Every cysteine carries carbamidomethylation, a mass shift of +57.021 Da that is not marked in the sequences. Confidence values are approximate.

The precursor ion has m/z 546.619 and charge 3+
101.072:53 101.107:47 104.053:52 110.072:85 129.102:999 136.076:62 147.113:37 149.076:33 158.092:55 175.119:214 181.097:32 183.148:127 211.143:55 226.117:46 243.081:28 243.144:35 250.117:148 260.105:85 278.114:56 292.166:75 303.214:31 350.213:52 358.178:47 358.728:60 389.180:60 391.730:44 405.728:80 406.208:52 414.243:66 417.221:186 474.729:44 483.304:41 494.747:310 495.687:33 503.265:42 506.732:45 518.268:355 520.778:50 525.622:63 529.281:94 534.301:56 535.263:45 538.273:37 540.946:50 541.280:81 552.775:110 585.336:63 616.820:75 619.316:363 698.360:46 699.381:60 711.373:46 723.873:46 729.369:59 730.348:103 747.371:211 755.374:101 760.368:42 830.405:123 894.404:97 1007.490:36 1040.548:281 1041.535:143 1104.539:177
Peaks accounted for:
m/z 101.07: imm(Q)
m/z 101.11: a1
m/z 104.05: imm(M)
m/z 136.08: imm(Y)
m/z 158.09: y1-NH3
m/z 175.12: y1
m/z 183.15: internal PI-CO
m/z 211.14: internal PI
m/z 226.12: b2-NH3
m/z 243.14: b2
m/z 250.12: internal NY-CO
m/z 278.11: internal NY
m/z 292.17: internal YK
m/z 358.18: internal PIM(ox)
m/z 389.18: b3-NH3
m/z 406.21: b3
m/z 417.22: y4
m/z 518.27: y5
m/z 520.78: y10-CH4SO++
m/z 534.30: b4
m/z 540.95: precursor-NH3+++
m/z 541.28: precursor-NH3+++ 13C
m/z 552.78: y10++
m/z 616.82: y11++
m/z 619.32: y6
m/z 698.36: y12++
m/z 729.37: y7-H2O
m/z 730.35: y7-NH3
m/z 747.37: y7
m/z 755.37: y13++
m/z 830.41: y8-CH4SO
m/z 894.40: y8
m/z 1007.49: y9
m/z 1040.55: y10-CH4SO
m/z 1104.54: y10
Best match: KNYKPIM(ox)QTTGNAR (prob. 0.99)
Modifications: oxidation on M7
Formula: C69H116N22O22S
Theoretical neutral mass: 1636.8355 Da
Source protein: Neutral cholesterol ester hydrolase 1 (Nceh1, Q8BLF1)
Position in protein: 298-311
Precursor neutral mass: 1636.835 Da
Order not fixed by the main ion series: G11-A13

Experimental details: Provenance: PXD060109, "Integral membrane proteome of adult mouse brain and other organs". The sample was sourced from Mus musculus. Conditions of this sample: genotype: wild type; material: kidney; extract: integral membrane fraction (carbonate-extracted); time: adult. Protein digestion was performed with trypsin.